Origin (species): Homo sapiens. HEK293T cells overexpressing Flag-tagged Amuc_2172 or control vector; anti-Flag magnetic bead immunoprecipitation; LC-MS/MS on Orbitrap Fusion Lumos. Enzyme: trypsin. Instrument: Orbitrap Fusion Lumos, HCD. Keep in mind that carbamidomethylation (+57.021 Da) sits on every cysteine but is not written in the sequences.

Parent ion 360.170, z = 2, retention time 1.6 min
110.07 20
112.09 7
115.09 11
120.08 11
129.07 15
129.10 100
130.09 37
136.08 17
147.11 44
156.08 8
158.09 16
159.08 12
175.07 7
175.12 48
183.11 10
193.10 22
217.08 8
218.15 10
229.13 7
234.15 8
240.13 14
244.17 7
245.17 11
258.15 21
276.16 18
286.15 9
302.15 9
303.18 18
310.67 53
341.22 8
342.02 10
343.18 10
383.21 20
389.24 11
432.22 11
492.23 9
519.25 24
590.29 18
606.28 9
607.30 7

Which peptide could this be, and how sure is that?
ESAEAGR (95%)

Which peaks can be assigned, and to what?
* 175.12 = y1
* 303.18 = y3
* 432.22 = y4
* 590.29 = y6
* 217.08 = b2
* 158.09 = y1-NH3
* 286.15 = y3-NH3
* 112.09 = imm(R-NH3)

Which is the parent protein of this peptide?
Ankyrin repeat domain-containing protein 11 (ANKRD11, Q6UB99), residues 943 to 949.

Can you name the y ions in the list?
y1, y3, y4 and y6.

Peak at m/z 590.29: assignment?
That peak, m/z 590.29, is y6: the last 6 residues (SAEAGR), charge 1+.